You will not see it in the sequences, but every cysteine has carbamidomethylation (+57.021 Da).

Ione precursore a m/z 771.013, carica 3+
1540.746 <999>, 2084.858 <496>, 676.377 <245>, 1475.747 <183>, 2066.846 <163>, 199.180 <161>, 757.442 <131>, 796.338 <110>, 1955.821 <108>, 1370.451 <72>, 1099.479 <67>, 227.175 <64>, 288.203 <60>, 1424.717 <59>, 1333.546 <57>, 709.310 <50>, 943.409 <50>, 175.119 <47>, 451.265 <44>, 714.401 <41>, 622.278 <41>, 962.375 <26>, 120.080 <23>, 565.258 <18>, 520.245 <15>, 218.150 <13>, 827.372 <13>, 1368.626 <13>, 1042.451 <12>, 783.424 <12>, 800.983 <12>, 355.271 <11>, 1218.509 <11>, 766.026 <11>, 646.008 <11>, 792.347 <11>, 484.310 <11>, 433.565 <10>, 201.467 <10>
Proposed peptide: LLEGEDAHLSSSQ[+0.9840]FSSGSQ[+0.9840]SSR [fairly confident, 95%]
Mods: deamidation on Q13 and deamidation on Q19
Chemical formula: C94H147N27O41
Monoisotopic mass: 2310.0248 Da
Bonds covered: 11 of 21
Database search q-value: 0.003
Precursor neutral mass: 2310.017 Da
Residues the ladder does not order: G4-A7, H8-L9, S10-Q13, S18-S21
Assignments: 2084.858 y20; 2066.846 y20-H2O; 199.180 a2; 796.338 y8; 1955.821 y19; 1099.479 y21^2+; 227.175 b2; 1333.546 y13; 709.310 y7; 943.409 y9; 175.119 y1; 622.278 y6; 120.080 immonium F; 565.258 y5; 1368.626 b13; 792.347 y15^2+

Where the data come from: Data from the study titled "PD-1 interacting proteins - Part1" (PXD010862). Sample origin: Mus musculus. Sample details: material: CD4+ effector T cells; extract: Strep-Tactin affinity purification of PD-1 complexes. The sample was digested using trypsin. These spectra were measured on Orbitrap Fusion Lumos. Peaks come from MaxQuant's processed lists, in which most multiply charged fragments are given as 1+.